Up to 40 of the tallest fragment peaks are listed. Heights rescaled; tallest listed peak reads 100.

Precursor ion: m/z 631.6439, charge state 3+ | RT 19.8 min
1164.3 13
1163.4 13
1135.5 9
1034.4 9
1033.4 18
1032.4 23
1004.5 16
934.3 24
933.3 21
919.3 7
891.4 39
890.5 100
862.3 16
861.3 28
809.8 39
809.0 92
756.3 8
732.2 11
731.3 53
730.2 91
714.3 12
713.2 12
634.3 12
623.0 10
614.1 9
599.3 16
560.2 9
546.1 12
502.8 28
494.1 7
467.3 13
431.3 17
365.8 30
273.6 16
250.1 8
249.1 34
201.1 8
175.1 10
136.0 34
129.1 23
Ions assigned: 890.5 y16^2, 809.0 y15^2, 730.2 y6, 731.3 y6 isotope, 136.0 imm. Y, 249.1 a2, 365.8 y6^2, 861.3 y7, 1032.4 b10, 933.3 b9, 1033.4 b10 isotope, 431.3 y7^2, 862.3 y7 isotope, 273.6 y4^2, 467.3 b9^2, 1163.4 b11, 546.1 y4, 713.2 y6-NH3, 175.1 y1
Top hit: IYGGRQSNGVMPSHFSR
Estimated confidence: 90%
Modifications: none; Elemental formula: C81H125N27O24S; Monoisotopic mass: 1891.9111 Da; Error: -0.7 ppm; Share of listed intensity explained: 66%; Bonds covered: 7 of 16; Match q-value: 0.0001; Taxon: Xenopus laevis; Residues the ladder does not order: G3-G9, P12-S13, H14-S16

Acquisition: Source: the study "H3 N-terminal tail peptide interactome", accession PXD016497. Taxon: Xenopus laevis. Sample details: material: egg extract; extract: biotinylated H3.3 N-terminal tail peptide pull-down, streptavidin beads. The proteins underwent trypsin digestion. The mass spectrometer used was Orbitrap Fusion, with HCD as the fragmentation method. Fragment m/z values are accurate only to about 0.5.